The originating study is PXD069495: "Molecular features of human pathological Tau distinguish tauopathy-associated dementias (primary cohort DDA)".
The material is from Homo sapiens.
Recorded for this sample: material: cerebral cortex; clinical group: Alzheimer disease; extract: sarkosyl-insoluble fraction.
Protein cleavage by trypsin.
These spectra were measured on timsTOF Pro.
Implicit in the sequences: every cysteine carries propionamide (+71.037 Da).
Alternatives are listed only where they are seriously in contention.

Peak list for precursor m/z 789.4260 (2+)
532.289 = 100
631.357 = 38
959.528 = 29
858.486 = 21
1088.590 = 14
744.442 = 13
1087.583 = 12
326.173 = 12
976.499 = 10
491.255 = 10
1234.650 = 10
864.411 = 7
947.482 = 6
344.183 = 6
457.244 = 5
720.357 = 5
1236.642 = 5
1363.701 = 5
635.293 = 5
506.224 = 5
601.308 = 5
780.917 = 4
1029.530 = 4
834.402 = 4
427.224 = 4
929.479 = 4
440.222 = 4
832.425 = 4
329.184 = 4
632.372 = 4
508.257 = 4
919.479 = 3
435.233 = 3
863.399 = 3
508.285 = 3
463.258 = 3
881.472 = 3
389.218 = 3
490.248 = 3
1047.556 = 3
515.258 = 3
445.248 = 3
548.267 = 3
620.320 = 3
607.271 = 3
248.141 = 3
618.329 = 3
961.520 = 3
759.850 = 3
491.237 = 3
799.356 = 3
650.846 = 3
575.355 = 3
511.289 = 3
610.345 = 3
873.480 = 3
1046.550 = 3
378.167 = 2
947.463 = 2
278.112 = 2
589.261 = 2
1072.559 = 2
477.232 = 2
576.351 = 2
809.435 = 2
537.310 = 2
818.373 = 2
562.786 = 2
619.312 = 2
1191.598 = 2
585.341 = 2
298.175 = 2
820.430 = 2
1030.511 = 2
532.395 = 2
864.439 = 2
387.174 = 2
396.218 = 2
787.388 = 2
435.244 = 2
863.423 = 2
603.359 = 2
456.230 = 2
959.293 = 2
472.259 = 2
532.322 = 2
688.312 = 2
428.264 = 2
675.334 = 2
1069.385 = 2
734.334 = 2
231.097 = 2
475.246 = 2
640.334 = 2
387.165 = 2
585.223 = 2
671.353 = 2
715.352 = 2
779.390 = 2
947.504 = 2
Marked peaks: 435.233 y3 +YPR | 532.289 y4 +P | 631.357 y5 +V | 744.442 y6 +L | 858.486 y7 +N | 959.528 y8 +T | 1087.583 y9 +Q | 1234.650 y10 +F | 1363.701 y11 +E | 344.183 b3 +LTE | 491.255 b4 +F | 619.312 b5 +Q | 720.357 b6 +T | 834.402 b7 +N | 947.482 b8 +L | 1046.550 b9 +V | 515.258 y4-NH3 | 326.173 b3-H2O | 601.308 b5-H2O | 929.479 b8-H2O | 1029.530 b9-NH3 | 463.258 a4 | 780.917 precursor-NH3^2 | 231.097 int. TE | 329.184 int. TNL | 378.167 int. TEF | 457.244 int. QTNL | 506.224 int. TEFQ | 1047.556 b9 M+1 | 1088.590 y9 M+1
Ranking:
- LTEFQTNLVPYPR	0.99
Calculated mass: 1576.8249 Da
Precursor error: +7.9 ppm
Matched intensity: 64%
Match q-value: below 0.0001
Neutral mass: 1576.837 Da
Order not shown by the fragments: L1-T2, Y11-R13